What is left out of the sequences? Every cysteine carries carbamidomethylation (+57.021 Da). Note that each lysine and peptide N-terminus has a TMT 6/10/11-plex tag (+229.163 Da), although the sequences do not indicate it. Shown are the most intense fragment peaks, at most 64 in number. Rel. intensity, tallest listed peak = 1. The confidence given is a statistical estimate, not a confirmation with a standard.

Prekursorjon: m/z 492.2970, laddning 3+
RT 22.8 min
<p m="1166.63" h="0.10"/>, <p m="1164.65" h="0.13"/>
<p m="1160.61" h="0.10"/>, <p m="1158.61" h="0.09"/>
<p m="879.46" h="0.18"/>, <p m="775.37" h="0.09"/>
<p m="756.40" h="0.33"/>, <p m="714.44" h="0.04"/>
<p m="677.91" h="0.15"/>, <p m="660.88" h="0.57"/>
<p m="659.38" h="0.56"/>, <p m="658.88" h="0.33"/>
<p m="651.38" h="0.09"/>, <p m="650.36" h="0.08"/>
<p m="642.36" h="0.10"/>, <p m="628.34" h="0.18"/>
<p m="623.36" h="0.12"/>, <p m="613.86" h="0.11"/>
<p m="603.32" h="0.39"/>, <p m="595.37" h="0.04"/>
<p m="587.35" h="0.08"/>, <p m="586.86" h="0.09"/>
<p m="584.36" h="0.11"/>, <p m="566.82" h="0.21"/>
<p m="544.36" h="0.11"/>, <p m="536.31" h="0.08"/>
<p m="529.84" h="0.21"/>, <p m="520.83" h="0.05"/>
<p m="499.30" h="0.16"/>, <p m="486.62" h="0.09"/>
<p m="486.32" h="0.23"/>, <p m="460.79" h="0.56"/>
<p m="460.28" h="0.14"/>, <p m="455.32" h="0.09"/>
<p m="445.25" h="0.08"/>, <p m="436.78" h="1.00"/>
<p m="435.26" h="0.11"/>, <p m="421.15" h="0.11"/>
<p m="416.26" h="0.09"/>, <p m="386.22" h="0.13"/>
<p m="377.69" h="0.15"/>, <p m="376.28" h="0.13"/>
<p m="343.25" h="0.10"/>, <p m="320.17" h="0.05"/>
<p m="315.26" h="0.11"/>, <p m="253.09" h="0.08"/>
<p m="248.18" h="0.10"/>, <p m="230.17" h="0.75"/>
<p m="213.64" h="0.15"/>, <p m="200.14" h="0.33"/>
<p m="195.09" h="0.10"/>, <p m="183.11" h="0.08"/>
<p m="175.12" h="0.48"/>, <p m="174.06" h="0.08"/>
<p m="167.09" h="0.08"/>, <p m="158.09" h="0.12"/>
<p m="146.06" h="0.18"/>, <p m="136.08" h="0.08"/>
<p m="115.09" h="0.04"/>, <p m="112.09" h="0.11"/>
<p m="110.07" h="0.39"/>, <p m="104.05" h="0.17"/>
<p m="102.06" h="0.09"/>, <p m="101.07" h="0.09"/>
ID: IKGDVSNQR (confidence 0.99)
Molecular formula: C57[13C]8H113N17[15N]2O19
Monoisotopic mass: 1473.8669 Da
Precursor error: +1.5 ppm
Share of listed intensity explained: 36%
Bond coverage: 7 of 8
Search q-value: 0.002
Observed mass: 1473.869 Da
Stretches of unproven order: G3-D4
Explained peaks:
- 101.07: Q immonium
- 112.09: R-NH3 immonium
- 158.09: y1-NH3+
- 175.12: y1+
- 230.17: cleaved tag
- 315.26: a1+
- 343.25: b1+
- 436.78: b4++
- 486.32: b5++
- 486.62: p-NH3+++
- 520.83: b6-H2O++
- 529.84: b6++
- 566.82: y8++
- 586.86: b7++
- 603.32: y5+
- 775.37: y7+

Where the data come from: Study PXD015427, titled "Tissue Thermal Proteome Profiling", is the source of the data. Sample organism: Rattus norvegicus. The peptides result from digestion with trypsin. Note that the data were acquired on Q Exactive with HCD fragmentation.